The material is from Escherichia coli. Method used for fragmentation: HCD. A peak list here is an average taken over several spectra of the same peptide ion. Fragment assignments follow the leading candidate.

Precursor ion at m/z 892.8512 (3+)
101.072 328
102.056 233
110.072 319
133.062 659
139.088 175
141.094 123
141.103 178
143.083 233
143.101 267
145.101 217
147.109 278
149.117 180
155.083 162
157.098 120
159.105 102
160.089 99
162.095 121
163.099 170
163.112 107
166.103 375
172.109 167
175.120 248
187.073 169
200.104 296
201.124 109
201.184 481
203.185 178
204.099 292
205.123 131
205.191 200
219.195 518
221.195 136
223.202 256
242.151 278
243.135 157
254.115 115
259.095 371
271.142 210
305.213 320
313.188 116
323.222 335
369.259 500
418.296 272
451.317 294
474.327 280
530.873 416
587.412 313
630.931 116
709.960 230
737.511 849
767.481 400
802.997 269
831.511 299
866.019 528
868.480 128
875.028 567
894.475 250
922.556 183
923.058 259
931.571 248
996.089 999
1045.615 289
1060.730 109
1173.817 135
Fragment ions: b14^2 (996.089) | b1 (737.511) | y1 (133.062) | b12^2 (875.028) | b12-H2O^2 (866.019) | b1^2 (369.259) | b4^2 (530.873) | b9^2 (767.481) | immonium Q (101.072) | tag ion (305.213) | b5^2 (587.412) | b11^2 (831.511) | internal-QA (200.104) | y2 (204.099) | b15^2 (1045.615) | b3^2 (474.327) | internal-IQ (242.151) | b10^2 (802.997) | b13-NH3^2 (923.058) | b13^2 (931.571) | immonium E (102.056) | internal-AA (143.083) | b8^2 (709.960) | internal-QAA (271.142) | b13-H2O^2 (922.556) | y2-NH3 (187.073) | internal-QA-CO (172.109) | internal-LE (243.135) | b5 (1173.817) | internal-IQA (313.188) | b6^2 (630.931) | b4 (1060.730) | internal-IS (201.124)
Suggested sequence: [+304.2054]-K[+304.2054]PLIISGTN[+0.9840]AGSLEVIQAAAN - 0.99
Modified residues: an iTRAQ 8-plex tag on the N-terminus, an iTRAQ 8-plex tag on K1 and deamidation on N9; Theoretical neutral mass: 2675.5319 Da; Share of listed intensity explained: 60%; Backbone bonds with an ion: 15 of 20; Source protein: NADH-quinone oxidoreductase subunit G (nuoG, P33602); Protein positions: 495-515; Taxon: Escherichia coli; Stretches of unproven order: P2-L3, G7-T8, I16-A19